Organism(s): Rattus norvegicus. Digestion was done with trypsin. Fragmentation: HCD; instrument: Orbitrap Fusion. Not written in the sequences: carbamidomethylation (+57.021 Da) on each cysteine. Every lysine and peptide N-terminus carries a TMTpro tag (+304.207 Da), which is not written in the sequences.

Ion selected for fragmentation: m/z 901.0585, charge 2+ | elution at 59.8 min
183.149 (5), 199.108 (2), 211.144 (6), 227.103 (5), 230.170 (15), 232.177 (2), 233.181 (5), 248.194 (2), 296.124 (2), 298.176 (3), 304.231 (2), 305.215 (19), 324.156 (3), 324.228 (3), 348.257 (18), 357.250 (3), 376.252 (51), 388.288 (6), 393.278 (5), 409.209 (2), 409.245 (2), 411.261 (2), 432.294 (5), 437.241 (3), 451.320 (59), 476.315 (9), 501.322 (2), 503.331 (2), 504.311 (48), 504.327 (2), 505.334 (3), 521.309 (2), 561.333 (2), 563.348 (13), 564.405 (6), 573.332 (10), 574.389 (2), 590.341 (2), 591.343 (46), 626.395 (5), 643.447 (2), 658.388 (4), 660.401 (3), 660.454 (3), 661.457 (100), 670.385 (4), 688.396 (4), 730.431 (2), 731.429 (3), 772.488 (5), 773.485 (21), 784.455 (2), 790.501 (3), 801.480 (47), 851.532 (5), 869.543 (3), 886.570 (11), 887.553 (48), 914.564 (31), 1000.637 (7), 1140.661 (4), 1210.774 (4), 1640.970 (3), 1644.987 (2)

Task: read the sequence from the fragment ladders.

Precursor neutral mass is 1800.102 Da (m/z 901.0585, charge state 2+).

The y-ion series, read from the C-terminus, with a start of 19.018 (water plus a proton):
y1 451.320: +432.302 = K(+304.21)
y2 564.405: +113.085 = L/I
y3 661.457: +97.052 = P
y4 790.501: +129.044 = E
y5 887.553: +97.052 = P
y6 1000.637: +113.084 = L/I
y8 1210.774: +210.137 = a gap consistent with L/I + P
MH+ exceeds the last y ion by 590.34, corresponding to a gap (residues unknown)

b series, read from the N-terminus, beginning at a proton (1.007):
b1 376.252: +375.245 = A with the terminal +304.21
b2 504.311: +128.059 = Q
b3 591.343: +87.032 = S
b4 688.396: +97.053 = P
b5 801.480: +113.084 = L/I
b6 914.564: +113.084 = L/I
b8 1140.661: +226.097 = a gap consistent with E + P
How far from the last b ion to MH+ minus water? 642.44 = a gap (residues unknown)

The spectrum matches AQSPLLPEPLK, whose calculated mass is 1800.101 Da. Telling L from I takes more than these masses.

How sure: confident, 99%
Peaks accounted for: y(3) (661.457) | y(1) (451.320) | b(1) (376.252) | y(5) (887.553) | b(2) (504.311) | b(5) (801.480) | b(3) (591.343) | b(6) (914.564) | a(5) (773.485) | whole tag (305.215) | a(1) (348.257) | a(3) (563.348) | a(6) (886.570) | b(3)-H2O (573.332) | a(2) (476.315) | y(6) (1000.637) | y(2) (564.405) | internal PL (211.144) | internal PE (227.103) | internal PL-CO (183.149) | y(4)-H2O (772.488) | y(8) (1210.774) | b(8) (1140.661) | b(4) (688.396) | b(4)-H2O (670.385) | y(5)-H2O (869.543) | internal SPL (298.176) | internal PLL (324.228) | y(4) (790.501) | internal LPEP (437.241) | internal PEP (324.156) | a(4) (660.401) | internal PE-CO (199.108) | y(3)-H2O (643.447) | b(5)-NH3 (784.455) | internal SPLL (411.261)